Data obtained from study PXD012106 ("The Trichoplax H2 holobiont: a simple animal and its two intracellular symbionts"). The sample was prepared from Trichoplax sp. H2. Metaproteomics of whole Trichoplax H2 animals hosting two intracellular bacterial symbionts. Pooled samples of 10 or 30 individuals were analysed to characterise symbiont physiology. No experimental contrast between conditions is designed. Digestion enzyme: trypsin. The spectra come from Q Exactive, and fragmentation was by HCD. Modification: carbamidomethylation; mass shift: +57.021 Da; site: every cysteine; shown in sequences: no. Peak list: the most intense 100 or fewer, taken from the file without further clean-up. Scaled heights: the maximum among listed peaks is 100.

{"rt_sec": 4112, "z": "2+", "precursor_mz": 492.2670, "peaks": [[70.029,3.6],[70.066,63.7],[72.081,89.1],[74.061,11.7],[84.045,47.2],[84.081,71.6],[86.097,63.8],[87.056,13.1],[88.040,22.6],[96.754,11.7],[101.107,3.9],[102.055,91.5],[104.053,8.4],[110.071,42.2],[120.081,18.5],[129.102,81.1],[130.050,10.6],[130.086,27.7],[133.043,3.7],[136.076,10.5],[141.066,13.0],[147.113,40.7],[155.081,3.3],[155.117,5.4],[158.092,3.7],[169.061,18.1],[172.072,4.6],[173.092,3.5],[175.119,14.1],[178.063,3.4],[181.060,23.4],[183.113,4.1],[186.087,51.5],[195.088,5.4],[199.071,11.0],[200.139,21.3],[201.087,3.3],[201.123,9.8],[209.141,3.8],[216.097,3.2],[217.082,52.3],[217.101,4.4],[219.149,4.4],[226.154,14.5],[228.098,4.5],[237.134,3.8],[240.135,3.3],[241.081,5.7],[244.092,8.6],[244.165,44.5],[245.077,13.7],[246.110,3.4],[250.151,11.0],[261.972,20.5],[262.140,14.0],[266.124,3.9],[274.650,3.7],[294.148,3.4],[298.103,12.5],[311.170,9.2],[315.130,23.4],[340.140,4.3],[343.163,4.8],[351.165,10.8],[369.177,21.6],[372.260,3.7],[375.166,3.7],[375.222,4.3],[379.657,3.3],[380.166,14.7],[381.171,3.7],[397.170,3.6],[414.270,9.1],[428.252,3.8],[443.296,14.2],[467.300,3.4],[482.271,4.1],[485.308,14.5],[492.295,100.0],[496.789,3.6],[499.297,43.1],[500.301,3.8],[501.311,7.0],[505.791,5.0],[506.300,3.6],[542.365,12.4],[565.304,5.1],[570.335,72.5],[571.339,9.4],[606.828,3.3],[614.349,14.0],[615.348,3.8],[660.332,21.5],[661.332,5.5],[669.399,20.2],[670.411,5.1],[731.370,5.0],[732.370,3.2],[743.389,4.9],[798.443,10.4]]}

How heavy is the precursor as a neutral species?
982.519 Da, calculated as (m/z − 1.00728) × 2.

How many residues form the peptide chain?
Its length is 9 residues.

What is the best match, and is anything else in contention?
ANEVAPNIR
Est. probability: 99%
Competing matches: none found

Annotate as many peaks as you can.
175.12: y1 | 499.30: y4 | 250.15: y4^2 | 570.34: y5 | 669.40: y6 | 798.44: y7 | 186.09: b2 | 315.13: b3 | 482.27: y4-NH3 | 169.06: b2-NH3 | 298.10: b3-NH3 | 397.17: b4-NH3 | 158.09: a2 | 343.16: int NEV | 70.07: Imm-P | 72.08: Imm-V | 84.05: Imm-E-H2O | 86.10: Imm-L/I | 87.06: Imm-N | 102.06: Imm-E | 500.30: y4 isotope | 571.34: y5 isotope